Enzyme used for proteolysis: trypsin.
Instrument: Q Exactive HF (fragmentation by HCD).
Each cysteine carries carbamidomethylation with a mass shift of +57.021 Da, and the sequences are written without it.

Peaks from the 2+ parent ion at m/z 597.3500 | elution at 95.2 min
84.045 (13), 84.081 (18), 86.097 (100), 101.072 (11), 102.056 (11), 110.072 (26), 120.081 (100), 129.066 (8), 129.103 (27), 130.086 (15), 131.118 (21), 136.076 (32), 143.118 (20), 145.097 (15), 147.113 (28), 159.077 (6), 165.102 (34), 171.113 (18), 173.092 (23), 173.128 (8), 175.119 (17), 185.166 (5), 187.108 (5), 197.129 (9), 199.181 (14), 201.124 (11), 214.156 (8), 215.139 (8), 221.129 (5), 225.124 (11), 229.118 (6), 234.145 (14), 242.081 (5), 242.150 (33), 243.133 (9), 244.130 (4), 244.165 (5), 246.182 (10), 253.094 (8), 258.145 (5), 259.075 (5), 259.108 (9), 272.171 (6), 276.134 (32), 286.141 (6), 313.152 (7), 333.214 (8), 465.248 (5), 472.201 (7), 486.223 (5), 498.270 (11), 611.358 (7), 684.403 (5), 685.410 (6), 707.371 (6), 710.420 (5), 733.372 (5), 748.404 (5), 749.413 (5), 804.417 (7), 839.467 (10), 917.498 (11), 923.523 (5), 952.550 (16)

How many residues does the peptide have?
Residues: 10.

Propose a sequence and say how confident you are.
LQLEVLHDVK (99%)

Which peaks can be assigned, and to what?
86.097,Imm-L/I
242.150,b2
147.113,y1
129.103,y1-H2O
110.072,Imm-H
84.081,Imm-K-NH3
952.550,y8
130.086,y1-NH3
84.045,Imm-E-H2O
101.072,Imm-Q
225.124,b2-NH3
102.056,Imm-E
498.270,y4
246.182,y2
839.467,y7
214.156,a2
611.358,y5
710.420,y6
465.248,internal VLHD

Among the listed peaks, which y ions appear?
y1, y2, y4, y5, y6, y7 and y8.

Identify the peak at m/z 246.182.
The peak at m/z 246.182 comes from y2, that is, the last 2 residues (VK), charge 1+.